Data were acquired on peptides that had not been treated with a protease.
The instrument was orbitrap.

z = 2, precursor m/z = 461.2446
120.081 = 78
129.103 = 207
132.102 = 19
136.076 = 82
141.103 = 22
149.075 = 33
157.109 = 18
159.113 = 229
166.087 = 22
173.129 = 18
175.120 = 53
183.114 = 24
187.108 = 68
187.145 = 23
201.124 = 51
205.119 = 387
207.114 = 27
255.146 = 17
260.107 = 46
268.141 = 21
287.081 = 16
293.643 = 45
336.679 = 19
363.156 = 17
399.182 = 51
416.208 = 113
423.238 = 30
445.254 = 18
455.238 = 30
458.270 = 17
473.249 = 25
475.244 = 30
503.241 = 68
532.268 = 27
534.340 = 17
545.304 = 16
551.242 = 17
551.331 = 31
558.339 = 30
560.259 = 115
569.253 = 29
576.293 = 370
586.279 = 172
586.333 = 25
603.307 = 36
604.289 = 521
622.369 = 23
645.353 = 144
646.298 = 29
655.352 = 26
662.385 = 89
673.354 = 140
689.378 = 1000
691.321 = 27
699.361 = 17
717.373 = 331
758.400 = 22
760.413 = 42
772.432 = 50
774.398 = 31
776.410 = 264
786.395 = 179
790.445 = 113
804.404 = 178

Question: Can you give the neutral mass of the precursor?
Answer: It comes to 920.475 Da, via (m/z − 1.00728) × 2.

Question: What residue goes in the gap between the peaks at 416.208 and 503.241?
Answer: With a residue mass of 87.032, serine (S) matches the gap of 87.033.

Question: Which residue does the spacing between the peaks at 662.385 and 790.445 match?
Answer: Subtraction gives 128.060, which matches the residue mass of glutamine (Q) (128.059).

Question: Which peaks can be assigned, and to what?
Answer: 205.119 = y2 +SV | 662.385 = y6 | 790.445 = y7 +Q | 260.107 = b2 +MQ | 416.208 = b3 +R | 503.241 = b4 +S | 604.289 = b5 +T | 717.373 = b6 +L | 804.404 = b7 +S | 187.108 = y2-H2O | 645.353 = y6-NH3 | 772.432 = y7-H2O | 399.182 = b3-NH3 | 586.279 = b5-H2O | 293.643 = b5-H2O^2+ | 699.361 = b6-H2O | 786.395 = b7-H2O | 475.244 = a4 | 576.293 = a5 | 689.378 = a6 | 776.410 = a7 | 173.129 = int LS-CO | 183.114 = int LS-H2O | 201.124 = int LS | 458.270 = int RSTL | 473.249 = int QRST

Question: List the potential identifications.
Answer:
1) MQRSTLSV: 0.99

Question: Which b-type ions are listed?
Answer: b2, b3, b4, b5, b6 and b7.

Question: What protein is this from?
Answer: Phosphatidylinositol 3,4,5-trisphosphate-dependent Rac exchanger 1 protein (PREX1, Q8TCU6), residues 1587 to 1594.

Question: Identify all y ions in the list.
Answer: y2, y6 and y7.

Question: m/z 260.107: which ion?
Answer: The ion b2 gives the peak at m/z 260.107; it corresponds to the first 2 residues (MQ), charge 1+.